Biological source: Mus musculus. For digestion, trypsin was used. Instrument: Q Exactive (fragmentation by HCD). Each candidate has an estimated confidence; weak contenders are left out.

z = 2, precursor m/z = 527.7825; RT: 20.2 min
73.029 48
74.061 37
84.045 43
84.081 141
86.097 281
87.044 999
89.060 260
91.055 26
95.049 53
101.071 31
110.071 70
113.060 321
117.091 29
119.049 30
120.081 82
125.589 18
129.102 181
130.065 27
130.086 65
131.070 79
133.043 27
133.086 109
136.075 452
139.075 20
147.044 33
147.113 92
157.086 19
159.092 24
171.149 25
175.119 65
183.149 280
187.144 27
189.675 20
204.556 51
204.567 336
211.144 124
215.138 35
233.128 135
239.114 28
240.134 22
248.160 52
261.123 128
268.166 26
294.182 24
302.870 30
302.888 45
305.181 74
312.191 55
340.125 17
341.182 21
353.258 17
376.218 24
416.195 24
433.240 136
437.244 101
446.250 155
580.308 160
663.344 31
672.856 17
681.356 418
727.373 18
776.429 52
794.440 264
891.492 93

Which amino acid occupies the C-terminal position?
Lysine, symbol K.

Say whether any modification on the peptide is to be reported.
No reportable modification.

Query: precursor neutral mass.
That works out to 1053.550 Da: (m/z − 1.00728) × 2.

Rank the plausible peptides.
YPLTFGAGTK
Chance of being right: 0.99

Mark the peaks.
Y immonium (136.075); y(7) (681.356); L/I immonium (86.097); int. PL-CO (183.149); y(8) (794.440); y(1)-H2O (129.102); y(6) (580.308); y(9) 2+ (446.250); K-NH3 immonium (84.081); y(5) (433.240); a(2) (233.128); b(2) (261.123); int. PL (211.144); y(9)-H2O 2+ (437.244); y(9) (891.492); y(1) (147.113); F immonium (120.081); y(3) (305.181); y(1)-NH3 (130.086); int. PLT (312.191); y(2) (248.160); y(8)-H2O (776.429); T immonium (74.061); int. LT (215.138); y(7)-H2O (663.344); int. LT-CO (187.144); y(4) (376.218); int. PLT-H2O (294.182); y(7) 2+ (341.182)

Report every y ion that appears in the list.
y1, y2, y3, y4, y5, y6, y7, y8 and y9.

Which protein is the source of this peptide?
Ig kappa chain V-I region S107A (Igkv7-33, P01632), residues 100 to 109; the same sequence is also encoded elsewhere (other genes: 7).